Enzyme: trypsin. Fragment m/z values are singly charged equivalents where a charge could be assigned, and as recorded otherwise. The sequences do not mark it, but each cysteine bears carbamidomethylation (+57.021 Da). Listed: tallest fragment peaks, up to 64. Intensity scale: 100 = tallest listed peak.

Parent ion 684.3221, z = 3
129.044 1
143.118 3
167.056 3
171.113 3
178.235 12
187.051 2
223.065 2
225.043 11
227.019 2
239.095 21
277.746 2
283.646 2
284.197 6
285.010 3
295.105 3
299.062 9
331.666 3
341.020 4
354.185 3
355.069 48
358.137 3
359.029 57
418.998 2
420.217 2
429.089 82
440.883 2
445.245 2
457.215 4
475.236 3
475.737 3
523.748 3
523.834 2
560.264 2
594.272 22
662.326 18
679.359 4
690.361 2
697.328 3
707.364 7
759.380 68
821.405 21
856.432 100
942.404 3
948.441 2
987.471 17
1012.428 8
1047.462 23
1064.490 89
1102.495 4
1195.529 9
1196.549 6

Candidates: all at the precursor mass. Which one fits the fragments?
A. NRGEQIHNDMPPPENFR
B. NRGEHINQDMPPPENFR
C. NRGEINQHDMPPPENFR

The answer is B. Count of matched b and y ions: 10 for A, 14 for B and 10 for C.

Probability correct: 0.99
Fragment ions: 856.432 is y7, 1064.490 is b9, 759.380 is y6, 1047.462 is b9-17, 594.272 is b5, 821.405 is b7, 662.326 is y5, 987.471 is y8, 1195.529 is b10, 707.364 is b6, 1102.495 is y9, 457.215 is b4, 331.666 is y5^2, 354.185 is b6^2, 358.137 is internal NQD, 475.737 is b8^2 13C, 523.748 is b9-18^2, 475.236 is b8^2